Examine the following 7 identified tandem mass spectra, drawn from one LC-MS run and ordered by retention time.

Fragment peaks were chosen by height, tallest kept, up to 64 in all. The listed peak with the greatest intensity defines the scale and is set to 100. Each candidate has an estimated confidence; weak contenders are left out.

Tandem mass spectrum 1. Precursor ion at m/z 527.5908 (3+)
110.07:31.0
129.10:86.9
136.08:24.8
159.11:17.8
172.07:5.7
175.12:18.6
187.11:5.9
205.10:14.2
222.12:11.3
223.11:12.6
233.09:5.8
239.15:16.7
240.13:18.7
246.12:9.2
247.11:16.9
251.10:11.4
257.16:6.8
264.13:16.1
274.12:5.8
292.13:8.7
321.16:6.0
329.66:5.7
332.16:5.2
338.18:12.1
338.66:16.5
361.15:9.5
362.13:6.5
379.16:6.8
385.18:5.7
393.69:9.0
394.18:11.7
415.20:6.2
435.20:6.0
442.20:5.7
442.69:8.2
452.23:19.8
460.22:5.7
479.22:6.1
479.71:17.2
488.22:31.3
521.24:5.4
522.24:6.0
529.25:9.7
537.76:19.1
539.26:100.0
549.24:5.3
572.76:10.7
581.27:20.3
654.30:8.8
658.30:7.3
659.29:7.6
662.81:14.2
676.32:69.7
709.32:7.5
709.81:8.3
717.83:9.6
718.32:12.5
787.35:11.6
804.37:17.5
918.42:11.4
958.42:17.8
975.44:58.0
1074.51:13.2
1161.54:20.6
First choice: KQYSVGNQHSNYR (prob. 99%)
Calculated mass: 1579.7492 Da; Precursor error: +0.9 ppm; Intensity explained: 79%; Bond coverage: 11 of 12; Observed mass: 1579.751 Da
Fragment ions:
m/z 110.07: immonium H
m/z 136.08: immonium Y
m/z 159.11: internal-SV-CO
m/z 172.07: internal-GN
m/z 175.12: y1
m/z 187.11: internal-SV
m/z 223.11: internal-YS-CO
m/z 233.09: internal-YS-H2O
m/z 239.15: b2-H2O
m/z 240.13: b2-NH3
m/z 251.10: internal-YS
m/z 257.16: b2
m/z 264.13: internal-QY-CO
m/z 292.13: internal-QY
m/z 321.16: y2-NH3
m/z 329.66: y5-H2O(2+)
m/z 338.18: y2
m/z 338.66: y5(2+)
m/z 361.15: internal-QYS-H2O
m/z 379.16: internal-QYS
m/z 393.69: y6-H2O(2+)
m/z 394.18: y6-NH3(2+)
m/z 435.20: y3-NH3
m/z 452.23: y3
m/z 479.22: y8-H2O(2+)
m/z 479.71: y8-NH3(2+)
m/z 488.22: y8(2+)
m/z 521.24: y4-H2O
m/z 529.25: y9-NH3(2+)
m/z 537.76: y9(2+)
m/z 539.26: y4
m/z 572.76: y10-NH3(2+)
m/z 581.27: y10(2+)
m/z 654.30: y11-NH3(2+)
m/z 658.30: y5-H2O
m/z 659.29: y5-NH3
m/z 662.81: y11(2+)
m/z 676.32: y5
m/z 717.83: y12-H2O(2+)
m/z 718.32: y12-NH3(2+)
m/z 787.35: y6-NH3
m/z 804.37: y6
m/z 918.42: y7
m/z 958.42: y8-NH3
m/z 975.44: y8
m/z 1074.51: y9
m/z 1161.54: y10

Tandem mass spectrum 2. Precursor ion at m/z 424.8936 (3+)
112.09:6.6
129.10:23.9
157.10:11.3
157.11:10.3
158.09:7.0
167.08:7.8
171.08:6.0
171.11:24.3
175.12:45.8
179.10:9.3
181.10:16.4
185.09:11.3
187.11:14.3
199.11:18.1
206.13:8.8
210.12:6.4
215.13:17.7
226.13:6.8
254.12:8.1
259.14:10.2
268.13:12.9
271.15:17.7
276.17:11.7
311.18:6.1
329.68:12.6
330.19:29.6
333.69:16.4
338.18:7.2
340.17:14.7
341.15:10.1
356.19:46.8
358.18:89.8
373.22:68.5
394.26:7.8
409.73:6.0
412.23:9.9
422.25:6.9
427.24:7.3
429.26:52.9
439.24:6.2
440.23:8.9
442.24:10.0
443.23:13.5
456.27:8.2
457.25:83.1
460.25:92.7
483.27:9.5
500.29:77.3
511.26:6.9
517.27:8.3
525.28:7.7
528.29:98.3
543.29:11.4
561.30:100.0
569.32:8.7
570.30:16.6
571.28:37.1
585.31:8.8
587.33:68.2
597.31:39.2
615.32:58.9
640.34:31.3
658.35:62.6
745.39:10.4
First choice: RNSVASPTSPTR (prob. 99%)
Calculated mass: 1271.6582 Da; Precursor error: +0.6 ppm; Intensity explained: 83%; Bond coverage: 10 of 11; Observed mass: 1271.659 Da
Fragment ions:
m/z 112.09: immonium R-NH3
m/z 157.10: internal-SP-CO
m/z 157.11: y1-H2O
m/z 158.09: y1-NH3
m/z 167.08: internal-SP-H2O
m/z 171.11: internal-VA
m/z 175.12: y1
m/z 181.10: internal-PT-H2O
m/z 185.09: internal-SP
m/z 187.11: y3(2+)
m/z 199.11: internal-PT
m/z 254.12: b2-NH3
m/z 259.14: y2-NH3
m/z 271.15: b2
m/z 276.17: y2
m/z 329.68: y6(2+)
m/z 330.19: a3
m/z 340.17: b3-H2O
m/z 341.15: b3-NH3
m/z 356.19: y3-NH3
m/z 358.18: b3
m/z 373.22: y3
m/z 429.26: a4
m/z 439.24: b4-H2O
m/z 440.23: b4-NH3
m/z 442.24: y4-H2O
m/z 443.23: y4-NH3
m/z 457.25: b4
m/z 460.25: y4
m/z 500.29: a5
m/z 511.26: b5-NH3
m/z 528.29: b5
m/z 543.29: y5-H2O
m/z 561.30: y5
m/z 587.33: a6
m/z 597.31: b6-H2O
m/z 615.32: b6
m/z 640.34: y6-H2O
m/z 658.35: y6
m/z 745.39: y7

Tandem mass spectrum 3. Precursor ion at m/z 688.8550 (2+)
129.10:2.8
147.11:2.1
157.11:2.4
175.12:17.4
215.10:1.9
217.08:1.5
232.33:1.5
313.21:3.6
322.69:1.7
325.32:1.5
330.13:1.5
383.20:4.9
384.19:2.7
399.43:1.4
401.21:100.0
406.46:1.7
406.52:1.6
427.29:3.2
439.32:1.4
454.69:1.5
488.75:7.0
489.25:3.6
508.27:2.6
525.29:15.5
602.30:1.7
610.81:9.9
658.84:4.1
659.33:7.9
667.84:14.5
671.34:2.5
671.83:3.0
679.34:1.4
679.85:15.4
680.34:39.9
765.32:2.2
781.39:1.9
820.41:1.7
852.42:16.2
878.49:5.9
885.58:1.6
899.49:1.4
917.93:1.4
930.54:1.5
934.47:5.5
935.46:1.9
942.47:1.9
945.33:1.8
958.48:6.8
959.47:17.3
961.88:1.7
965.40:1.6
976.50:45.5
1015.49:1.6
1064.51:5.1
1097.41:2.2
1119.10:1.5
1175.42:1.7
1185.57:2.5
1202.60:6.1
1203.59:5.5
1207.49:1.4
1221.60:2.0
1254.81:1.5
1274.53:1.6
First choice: RRPDAPAPDPER (prob. 99%)
Calculated mass: 1375.6957 Da; Precursor error: -0.2 ppm; Intensity explained: 74%; Bond coverage: 6 of 11; Observed mass: 1375.695 Da
Fragment ions:
m/z 157.11: y1-H2O
m/z 175.12: y1
m/z 313.21: b2
m/z 383.20: y3-H2O
m/z 384.19: y3-NH3
m/z 401.21: y3
m/z 508.27: b4-NH3
m/z 525.29: b4
m/z 602.30: y11-NH3(2+)
m/z 610.81: y11(2+)
m/z 679.85: p-H2O(2+)
m/z 680.34: p-NH3(2+)
m/z 781.39: y7
m/z 852.42: y8
m/z 958.48: b9-H2O
m/z 959.47: b9-NH3
m/z 976.50: b9
m/z 1064.51: y10
m/z 1185.57: b11-NH3
m/z 1202.60: b11
m/z 1203.59: y11-NH3

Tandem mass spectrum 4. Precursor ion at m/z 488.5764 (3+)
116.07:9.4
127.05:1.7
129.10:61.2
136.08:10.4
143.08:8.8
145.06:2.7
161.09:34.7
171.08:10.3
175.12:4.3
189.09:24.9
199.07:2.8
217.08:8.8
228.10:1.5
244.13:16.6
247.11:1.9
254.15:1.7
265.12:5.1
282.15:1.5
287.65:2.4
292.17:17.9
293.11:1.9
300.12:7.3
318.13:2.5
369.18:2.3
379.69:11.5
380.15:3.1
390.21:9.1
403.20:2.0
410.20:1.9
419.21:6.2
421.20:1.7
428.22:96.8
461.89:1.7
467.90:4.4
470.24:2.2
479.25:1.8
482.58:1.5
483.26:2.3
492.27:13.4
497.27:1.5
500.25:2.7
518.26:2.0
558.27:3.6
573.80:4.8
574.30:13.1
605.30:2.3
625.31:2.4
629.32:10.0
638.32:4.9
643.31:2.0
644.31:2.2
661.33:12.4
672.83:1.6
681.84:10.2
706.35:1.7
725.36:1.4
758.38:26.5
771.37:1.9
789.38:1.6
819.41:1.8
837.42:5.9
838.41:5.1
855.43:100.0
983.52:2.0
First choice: TSEYKPPSSPSQR (prob. 99%)
Calculated mass: 1462.7052 Da; Precursor error: +1.5 ppm; Intensity explained: 80%; Bond coverage: 11 of 12; Observed mass: 1462.707 Da
Fragment ions:
m/z 136.08: immonium Y
m/z 161.09: a2
m/z 171.08: b2-H2O
m/z 175.12: y1
m/z 189.09: b2
m/z 199.07: internal-SE-H2O
m/z 217.08: internal-SE
m/z 244.13: y4(2+)
m/z 265.12: internal-EY-CO
m/z 282.15: internal-PPS
m/z 287.65: y5(2+)
m/z 292.17: internal-YK
m/z 293.11: internal-EY
m/z 300.12: b3-H2O
m/z 318.13: b3
m/z 369.18: internal-PPSS
m/z 379.69: y7(2+)
m/z 380.15: internal-SEY
m/z 390.21: y3
m/z 419.21: y8-H2O(2+)
m/z 428.22: y8(2+)
m/z 470.24: y4-NH3
m/z 483.26: y9-H2O(2+)
m/z 492.27: y9(2+)
m/z 518.26: internal-EYKP
m/z 573.80: y10(2+)
m/z 574.30: y5
m/z 629.32: y11-H2O(2+)
m/z 638.32: y11(2+)
m/z 643.31: y6-H2O
m/z 644.31: y6-NH3
m/z 661.33: y6
m/z 672.83: y12-H2O(2+)
m/z 681.84: y12(2+)
m/z 706.35: b6
m/z 758.38: y7
m/z 837.42: y8-H2O
m/z 838.41: y8-NH3
m/z 855.43: y8
m/z 983.52: y9

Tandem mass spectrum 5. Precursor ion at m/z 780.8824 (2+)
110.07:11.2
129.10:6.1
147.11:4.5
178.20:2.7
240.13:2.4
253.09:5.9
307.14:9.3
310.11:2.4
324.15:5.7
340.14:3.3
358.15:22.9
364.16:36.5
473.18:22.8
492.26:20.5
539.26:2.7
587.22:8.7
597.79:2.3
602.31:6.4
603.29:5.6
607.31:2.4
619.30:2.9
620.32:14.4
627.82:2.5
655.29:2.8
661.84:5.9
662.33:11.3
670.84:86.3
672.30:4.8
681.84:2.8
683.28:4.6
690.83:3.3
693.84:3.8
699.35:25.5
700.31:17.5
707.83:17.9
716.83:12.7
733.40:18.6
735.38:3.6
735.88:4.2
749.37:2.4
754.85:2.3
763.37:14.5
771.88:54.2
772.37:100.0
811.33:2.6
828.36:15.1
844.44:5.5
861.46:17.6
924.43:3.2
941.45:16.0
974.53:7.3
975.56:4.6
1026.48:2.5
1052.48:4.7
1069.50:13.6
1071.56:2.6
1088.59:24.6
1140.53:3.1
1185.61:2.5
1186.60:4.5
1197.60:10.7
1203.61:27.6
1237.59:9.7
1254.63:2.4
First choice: YGHDNLQLQKGC[Carbamidomethyl]K (prob. 99%)
Calculated mass: 1559.7515 Da; Precursor error: -0.8 ppm; Intensity explained: 88%; Bond coverage: 12 of 12; Observed mass: 1559.750 Da
Fragment ions:
m/z 110.07: immonium H
m/z 129.10: y1-H2O
m/z 147.11: y1
m/z 253.09: internal-HD
m/z 307.14: y2
m/z 310.11: internal-GHD
m/z 340.14: b3-H2O
m/z 358.15: b3
m/z 364.16: y3
m/z 473.18: b4
m/z 492.26: y4
m/z 587.22: b5
m/z 602.31: y10(2+)
m/z 603.29: y5-NH3
m/z 619.30: b11-NH3(2+)
m/z 620.32: y5
m/z 627.82: b11(2+)
m/z 661.84: y11-H2O(2+)
m/z 662.33: y11-NH3(2+)
m/z 670.84: y11(2+)
m/z 683.28: b6-NH3
m/z 690.83: y12-NH3(2+)
m/z 699.35: y12(2+)
m/z 700.31: b6
m/z 707.83: b12(2+)
m/z 733.40: y6
m/z 771.88: p-H2O(2+)
m/z 772.37: p-NH3(2+)
m/z 811.33: b7-NH3
m/z 828.36: b7
m/z 844.44: y7-NH3
m/z 861.46: y7
m/z 941.45: b8
m/z 1052.48: b9-NH3
m/z 1069.50: b9
m/z 1071.56: y9-NH3
m/z 1088.59: y9
m/z 1185.61: y10-H2O
m/z 1186.60: y10-NH3
m/z 1197.60: b10
m/z 1203.61: y10
m/z 1237.59: b11-NH3
m/z 1254.63: b11

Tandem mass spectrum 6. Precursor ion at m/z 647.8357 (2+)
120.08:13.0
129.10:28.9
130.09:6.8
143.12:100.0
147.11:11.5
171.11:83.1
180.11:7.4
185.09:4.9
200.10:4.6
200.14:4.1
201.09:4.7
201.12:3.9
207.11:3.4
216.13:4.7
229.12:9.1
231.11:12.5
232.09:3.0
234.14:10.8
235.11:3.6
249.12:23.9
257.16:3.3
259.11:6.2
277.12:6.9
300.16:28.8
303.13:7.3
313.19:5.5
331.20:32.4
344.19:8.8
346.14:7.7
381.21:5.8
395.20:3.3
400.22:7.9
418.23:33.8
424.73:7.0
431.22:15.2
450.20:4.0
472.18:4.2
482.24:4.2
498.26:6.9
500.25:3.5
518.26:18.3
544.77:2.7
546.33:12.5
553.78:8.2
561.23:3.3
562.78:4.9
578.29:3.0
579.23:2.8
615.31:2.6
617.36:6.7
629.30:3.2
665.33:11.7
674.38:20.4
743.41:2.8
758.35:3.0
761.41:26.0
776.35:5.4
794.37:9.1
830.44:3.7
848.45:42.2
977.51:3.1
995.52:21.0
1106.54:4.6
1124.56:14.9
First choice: AVEFSSGAKSPSK (prob. 99%)
Calculated mass: 1293.6565 Da; Precursor error: +0.3 ppm; Intensity explained: 83%; Bond coverage: 11 of 12; Observed mass: 1293.657 Da
Fragment ions:
m/z 120.08: immonium F
m/z 129.10: y1-H2O
m/z 130.09: y1-NH3
m/z 143.12: a2
m/z 147.11: y1
m/z 171.11: b2
m/z 185.09: internal-SP
m/z 200.14: internal-AK
m/z 201.12: internal-VE-CO
m/z 207.11: internal-FS-CO
m/z 216.13: y2-H2O
m/z 229.12: internal-VE
m/z 232.09: internal-SSG
m/z 234.14: y2
m/z 235.11: internal-FS
m/z 249.12: internal-EF-CO
m/z 257.16: internal-GAK
m/z 259.11: internal-EF-H2O
m/z 277.12: internal-EF
m/z 300.16: b3
m/z 303.13: internal-SSGA
m/z 313.19: y3-H2O
m/z 331.20: y3
m/z 344.19: internal-SGAK
m/z 381.21: y8(2+)
m/z 400.22: y4-H2O
m/z 418.23: y4
m/z 424.73: y9(2+)
m/z 498.26: y10(2+)
m/z 546.33: y5
m/z 553.78: y11-H2O(2+)
m/z 562.78: y11(2+)
m/z 617.36: y6
m/z 674.38: y7
m/z 743.41: y8-H2O
m/z 761.41: y8
m/z 830.44: y9-H2O
m/z 848.45: y9
m/z 977.51: y10-H2O
m/z 995.52: y10
m/z 1106.54: y11-H2O
m/z 1124.56: y11

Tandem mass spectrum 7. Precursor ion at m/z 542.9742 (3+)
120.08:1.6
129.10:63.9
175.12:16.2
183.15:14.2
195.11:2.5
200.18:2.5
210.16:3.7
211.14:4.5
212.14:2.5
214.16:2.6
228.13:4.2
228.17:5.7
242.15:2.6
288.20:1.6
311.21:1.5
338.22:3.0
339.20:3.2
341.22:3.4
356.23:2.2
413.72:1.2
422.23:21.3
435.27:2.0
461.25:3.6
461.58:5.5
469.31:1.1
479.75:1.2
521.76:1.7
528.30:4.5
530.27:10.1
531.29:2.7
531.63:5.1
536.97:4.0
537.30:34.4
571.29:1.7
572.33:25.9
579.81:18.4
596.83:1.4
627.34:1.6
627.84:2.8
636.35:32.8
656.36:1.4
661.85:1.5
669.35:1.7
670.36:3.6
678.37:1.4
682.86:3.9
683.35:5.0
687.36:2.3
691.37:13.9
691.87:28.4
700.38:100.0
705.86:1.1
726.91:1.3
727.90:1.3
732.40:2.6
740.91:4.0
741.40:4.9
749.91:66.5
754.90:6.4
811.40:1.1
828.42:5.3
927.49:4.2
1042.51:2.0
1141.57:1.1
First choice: KVQLVTDRDHFIR (prob. 99%)
Calculated mass: 1625.9002 Da; Precursor error: +0.4 ppm; Intensity explained: 77%; Bond coverage: 12 of 12; Observed mass: 1625.901 Da
Fragment ions:
m/z 120.08: immonium F
m/z 175.12: y1
m/z 200.18: a2
m/z 210.16: b2-H2O
m/z 211.14: b2-NH3
m/z 214.16: internal-QL-CO
m/z 228.13: internal-VQ
m/z 228.17: b2
m/z 242.15: internal-QL
m/z 288.20: y2
m/z 338.22: b3-H2O
m/z 339.20: b3-NH3
m/z 341.22: internal-VQL
m/z 356.23: b3
m/z 413.72: y6-NH3(2+)
m/z 422.23: y6(2+)
m/z 435.27: y3
m/z 469.31: b4
m/z 479.75: y7(2+)
m/z 521.76: y8-NH3(2+)
m/z 528.30: b9(2+)
m/z 530.27: y8(2+)
m/z 536.97: p-H2O(3+)
m/z 537.30: p-NH3(3+)
m/z 571.29: y9-NH3(2+)
m/z 572.33: y4
m/z 579.81: y9(2+)
m/z 596.83: b10(2+)
m/z 627.34: y10-H2O(2+)
m/z 627.84: y10-NH3(2+)
m/z 636.35: y10(2+)
m/z 661.85: b11-NH3(2+)
m/z 669.35: y5-H2O
m/z 670.36: b11(2+)
m/z 687.36: y5
m/z 691.37: y11-H2O(2+)
m/z 691.87: y11-NH3(2+)
m/z 700.38: y11(2+)
m/z 726.91: b12(2+)
m/z 740.91: y12-H2O(2+)
m/z 741.40: y12-NH3(2+)
m/z 749.91: y12(2+)
m/z 1042.51: y8-NH3
m/z 1141.57: y9-NH3

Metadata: Recorded for this sample: run type: standard. Dissociation method: HCD. Sample: chemically synthesised peptides.